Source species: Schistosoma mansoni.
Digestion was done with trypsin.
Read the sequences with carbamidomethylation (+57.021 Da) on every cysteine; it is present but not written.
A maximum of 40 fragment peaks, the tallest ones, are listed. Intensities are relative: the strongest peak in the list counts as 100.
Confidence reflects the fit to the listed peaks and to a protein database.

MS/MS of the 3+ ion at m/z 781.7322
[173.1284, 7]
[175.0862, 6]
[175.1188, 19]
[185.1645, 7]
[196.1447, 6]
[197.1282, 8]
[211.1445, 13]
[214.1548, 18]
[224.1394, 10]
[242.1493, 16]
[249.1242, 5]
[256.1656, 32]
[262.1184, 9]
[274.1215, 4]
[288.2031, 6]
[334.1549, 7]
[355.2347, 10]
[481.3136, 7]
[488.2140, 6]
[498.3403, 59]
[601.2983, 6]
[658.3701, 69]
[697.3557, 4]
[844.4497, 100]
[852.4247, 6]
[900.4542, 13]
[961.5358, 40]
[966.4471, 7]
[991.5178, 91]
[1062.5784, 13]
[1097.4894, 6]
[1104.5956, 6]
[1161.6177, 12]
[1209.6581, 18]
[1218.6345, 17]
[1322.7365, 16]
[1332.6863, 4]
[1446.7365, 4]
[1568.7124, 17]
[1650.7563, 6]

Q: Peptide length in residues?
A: Peptide length = 22 residues.

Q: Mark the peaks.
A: 844.45 -> y6; 991.52 -> y7; 658.37 -> y5; 498.34 -> y4; 256.17 -> b3; 175.12 -> y1; 1218.63 -> y10; 211.14 -> internal PL; 1161.62 -> y9; 481.31 -> y4-NH3; 334.15 -> internal FW; 288.20 -> y2; 1104.60 -> y8; 1332.69 -> y11; 1446.74 -> y12

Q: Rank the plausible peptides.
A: GVVIGSPTEGNNGGLFWCPLLR (confident)

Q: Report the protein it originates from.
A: Integrin (A0A5K4F4I2), residues 62 to 83 (other genes whose proteins hold it: 1).

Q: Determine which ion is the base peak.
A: Identity of m/z 844.4497: y6 - the last 6 residues (WCPLLR), charge 1+.

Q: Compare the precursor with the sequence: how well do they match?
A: The calculated m/z comes out at 781.7353, for an error of -4.0 ppm.